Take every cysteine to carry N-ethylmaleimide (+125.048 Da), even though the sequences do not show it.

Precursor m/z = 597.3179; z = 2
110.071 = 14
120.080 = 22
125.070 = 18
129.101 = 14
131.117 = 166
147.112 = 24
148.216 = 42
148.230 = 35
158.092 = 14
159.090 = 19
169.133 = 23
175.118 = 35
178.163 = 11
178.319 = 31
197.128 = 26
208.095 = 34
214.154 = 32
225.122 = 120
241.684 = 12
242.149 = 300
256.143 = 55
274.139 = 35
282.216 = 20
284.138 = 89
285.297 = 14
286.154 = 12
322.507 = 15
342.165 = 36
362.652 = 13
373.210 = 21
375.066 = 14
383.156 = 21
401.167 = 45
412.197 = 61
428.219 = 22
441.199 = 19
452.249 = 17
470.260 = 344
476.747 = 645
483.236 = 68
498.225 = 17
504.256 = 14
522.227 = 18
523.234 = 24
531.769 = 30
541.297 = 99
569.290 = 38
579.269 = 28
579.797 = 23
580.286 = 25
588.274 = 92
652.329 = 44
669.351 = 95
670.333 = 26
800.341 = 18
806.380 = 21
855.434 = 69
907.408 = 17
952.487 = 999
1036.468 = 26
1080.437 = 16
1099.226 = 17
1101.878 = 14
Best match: LQPWQAPPEK
Est. probability: 99%
PTMs: none; Calculated mass: 1192.6241 Da; Precursor neutral mass: 1192.621 Da; Residues whose order the peaks leave open: L1-Q2, P8-E9
Peak identities: 129.10 (y1-H2O), 147.11 (y1), 159.09 (imm(W)), 214.15 (a2), 225.12 (b2-NH3), 242.15 (b2), 256.14 (internal PW-CO), 284.14 (internal PW), 373.21 (y3), 412.20 (internal QPW), 428.22 (y7++), 452.25 (y4-H2O), 470.26 (y4), 476.75 (y8++), 483.24 (internal PWQA), 531.77 (y9-H2O++), 541.30 (y5), 580.29 (internal PWQAP), 652.33 (y6-NH3), 669.35 (y6), 855.43 (y7), 952.49 (y8)

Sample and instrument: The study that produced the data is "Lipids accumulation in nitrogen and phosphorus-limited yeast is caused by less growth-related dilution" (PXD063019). The study's record names Yarrowia lipolytica and Rhodotorula toruloides. The sample: strain: IFO0880; material: cells; method: label-free data-dependent acquisition, Orbitrap Fusion Lumos. The proteins had been digested by trypsin. Fragmentation | HCD.